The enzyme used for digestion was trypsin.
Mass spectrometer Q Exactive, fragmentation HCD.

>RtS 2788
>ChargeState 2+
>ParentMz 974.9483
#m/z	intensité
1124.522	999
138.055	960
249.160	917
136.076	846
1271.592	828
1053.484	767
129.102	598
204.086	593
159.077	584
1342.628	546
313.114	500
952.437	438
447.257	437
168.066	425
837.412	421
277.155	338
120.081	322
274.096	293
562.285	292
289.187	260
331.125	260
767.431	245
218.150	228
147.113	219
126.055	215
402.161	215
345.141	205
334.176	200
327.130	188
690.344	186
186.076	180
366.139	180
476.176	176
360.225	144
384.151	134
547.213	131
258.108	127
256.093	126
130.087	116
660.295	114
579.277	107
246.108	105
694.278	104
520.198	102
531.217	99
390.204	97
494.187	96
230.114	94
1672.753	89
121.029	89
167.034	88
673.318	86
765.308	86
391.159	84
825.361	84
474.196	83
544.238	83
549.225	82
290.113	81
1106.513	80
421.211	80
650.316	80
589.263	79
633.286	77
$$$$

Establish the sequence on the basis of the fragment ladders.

At charge 2+, a precursor m/z of 974.9483 gives a neutral mass of 1947.882 Da.

We read the y series from the C-terminus, starting from water plus a proton (19.018):
y1 147.113: +128.095 = K
y2 218.150: +71.037 = A
y3 289.187: +71.037 = A
y4 360.225: +71.038 = A
y5 447.257: +87.032 = S
y6 562.285: +115.028 = D
y7 690.344: +128.059 = Q
y8 837.412: +147.068 = F
y9 952.437: +115.025 = D
y10 1053.484: +101.047 = T
y11 1124.522: +71.038 = A
y12 1271.592: +147.070 = F
y13 1342.628: +71.036 = A
y? 1672.753: +330.125 = an unread stretch
Last y -> MH+ (whole peptide): 276.14 = a gap that fits L/I + Y (order open)

b series, read from the N-terminus, beginning at a proton (1.007):
b2 277.155: +276.148 = a gap that fits L/I + Y (order open)
b3 334.176: +57.021 = G
b4 421.211: +87.035 = S

b 421.211 plus y 1342.628 differs from the neutral mass plus two protons by 186.06 = E(+57.02)

Reading, N- to C-terminus: (276.148 Da)GSE[+57.0215]AFATDFQDSAAAK (unresolved stretches are given as masses).

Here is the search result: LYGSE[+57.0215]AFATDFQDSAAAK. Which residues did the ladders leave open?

276.148: LY, 276.147 by calculation
Total: 1947.885 Da calculated, 1947.882 Da from the precursor.

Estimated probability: 0.90
Marked peaks: y1 = 147.113 | y2 = 218.150 | y3 = 289.187 | y4 = 360.225 | y5 = 447.257 | y6 = 562.285 | y7 = 690.344 | y8 = 837.412 | y9 = 952.437 | y10 = 1053.484 | y11 = 1124.522 | y12 = 1271.592 | y13 = 1342.628 | y16 = 1672.753 | b2 = 277.155 | b3 = 334.176 | b4 = 421.211 | y1-H2O = 129.102 | y1-NH3 = 130.087 | y7-NH3 = 673.318 | y11-H2O = 1106.513 | b5-H2O = 589.263 | b6-H2O = 660.295 | a2 = 249.160 | SA internal = 159.077 | SAA internal = 230.114 | E[+57.0215]A internal = 258.108 | GSE[+57.0215]-H2O internal = 313.114 | SE[+57.0215]A-H2O internal = 327.130 | GSE[+57.0215] internal = 331.125 | SE[+57.0215]A internal = 345.141 | DFQ internal = 391.159 | GSE[+57.0215]A internal = 402.161 | YGSE[+57.0215] internal = 494.187 | imm. F = 120.081 | imm. Y = 136.076